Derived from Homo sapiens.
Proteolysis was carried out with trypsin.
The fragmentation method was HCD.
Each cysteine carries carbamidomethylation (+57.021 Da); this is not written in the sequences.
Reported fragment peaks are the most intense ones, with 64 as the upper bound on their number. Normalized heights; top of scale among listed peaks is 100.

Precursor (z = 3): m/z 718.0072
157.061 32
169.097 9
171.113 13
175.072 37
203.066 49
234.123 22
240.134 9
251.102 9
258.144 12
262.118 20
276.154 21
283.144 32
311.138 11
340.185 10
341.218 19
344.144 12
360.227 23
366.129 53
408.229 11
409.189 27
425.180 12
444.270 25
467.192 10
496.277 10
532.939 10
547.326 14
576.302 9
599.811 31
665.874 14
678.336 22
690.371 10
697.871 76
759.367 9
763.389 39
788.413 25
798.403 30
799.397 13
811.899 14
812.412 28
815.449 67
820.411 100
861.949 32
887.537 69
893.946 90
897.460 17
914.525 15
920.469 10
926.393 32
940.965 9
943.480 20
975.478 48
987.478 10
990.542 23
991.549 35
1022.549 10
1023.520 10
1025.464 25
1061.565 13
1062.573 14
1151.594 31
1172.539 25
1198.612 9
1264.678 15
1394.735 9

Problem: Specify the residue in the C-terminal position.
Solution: Lysine, written K.

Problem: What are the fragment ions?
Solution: a(2)+ 175.07, b(2)+ 203.07, y(2)-H2O+ 258.14, y(2)+ 276.15, YF-CO internal 283.14, YF internal 311.14, b(3)+ 366.13, y(7)++ 408.23, YFN internal 425.18, y(10)++ 599.81, y(12)-CH4SO++ 665.87, y(12)++ 697.87, y(13)++ 763.39, y(14)-CH4SO++ 788.41, y(14)-NH3++ 811.90, y(7)+ 815.45, y(14)++ 820.41, y(15)-CH4SO++ 861.95, y(15)++ 893.95, y(8)+ 914.53, y(16)-CH4SO++ 943.48, y(16)++ 975.48, y(10)+ 1198.61, y(12)+ 1394.74

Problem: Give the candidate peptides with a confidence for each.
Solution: {"SDYFNMPVHM(ox)VPTELVEK": "99%"}
Probable co-eluting peptide: NFFVCQVCGFR, 2+, precursor 717.33. Ions: b(2)+ 262.12, b(3)+ 409.19, y(7)+ 926.39, y(8)+ 1025.46, y(9)+ 1172.54